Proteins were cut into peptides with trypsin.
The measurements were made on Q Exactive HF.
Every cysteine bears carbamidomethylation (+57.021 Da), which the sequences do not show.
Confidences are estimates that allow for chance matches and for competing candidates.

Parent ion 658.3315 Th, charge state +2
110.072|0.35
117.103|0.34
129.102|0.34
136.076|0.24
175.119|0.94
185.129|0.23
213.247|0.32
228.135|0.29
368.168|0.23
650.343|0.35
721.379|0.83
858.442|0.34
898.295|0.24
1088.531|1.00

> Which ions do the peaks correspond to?
175.119: y1 +R, 650.343: y5, 721.379: y6 +A, 858.442: y7 +H, 1088.531: y9 +TE, 228.135: b2 +VQ, 110.072: imm(H)

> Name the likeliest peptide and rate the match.
#1 VQTEHAWFAAR (very high)

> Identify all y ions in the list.
y1, y5, y6, y7 and y9.

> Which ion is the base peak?
m/z 1088.531 represents y9, namely the last 9 residues (TEHAWFAAR), charge 1+.

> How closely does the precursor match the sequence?
Theory gives m/z 658.3307; the error is then +1.2 ppm.

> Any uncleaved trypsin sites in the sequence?
The peptide contains none.